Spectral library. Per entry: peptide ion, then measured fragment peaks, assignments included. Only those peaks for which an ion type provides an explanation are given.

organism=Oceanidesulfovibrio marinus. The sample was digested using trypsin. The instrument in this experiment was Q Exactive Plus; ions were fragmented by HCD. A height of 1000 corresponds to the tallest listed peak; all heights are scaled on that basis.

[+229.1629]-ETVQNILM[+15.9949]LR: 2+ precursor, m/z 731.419
(158.092, 11) [y1-NH3] (175.119, 67) [y1] (230.170, 72) [cleaved tag] (271.176, 15) [y2-NH3] (288.202, 11) [y2] (331.217, 14) [a1] (359.212, 36) [b1] (460.261, 17) [b2] (559.329, 20) [b3] (687.389, 15) [b4]
(699.419, 1000) [p-CH4SO++] (722.410, 17) [p-H2O++] (722.910, 17) [p-NH3++] (801.430, 32) [b5] (886.521, 16) [a6] (914.515, 25) [b6] (1027.599, 21) [b7] (1039.626, 20) [y9-CH4SO]
Assignment confidence: 99%

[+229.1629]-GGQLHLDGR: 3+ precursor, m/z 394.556
(110.072, 1000) [imm(H)] (112.087, 69) [imm(R-NH3)] (158.092, 85) [y1-NH3] (175.119, 441) [y1] (215.113, 49) [y2-NH3] (223.155, 42) [int. LH-CO] (230.170, 134) [cleaved tag] (232.140, 614) [y2] (251.150, 70) [int. LH] (299.158, 211) [y5++]
(344.213, 68) [b2] (347.167, 226) [y3] (361.710, 96) [b5++] (388.883, 28) [p-NH3+++] (444.275, 114) [a3] (460.251, 388) [y4] (472.271, 494) [b3] (475.766, 35) [b7++] (557.360, 152) [a4] (568.329, 30) [b4-NH3]
(585.355, 347) [b4] (597.310, 143) [y5] (710.394, 24) [y6]
Assignment confidence: 99%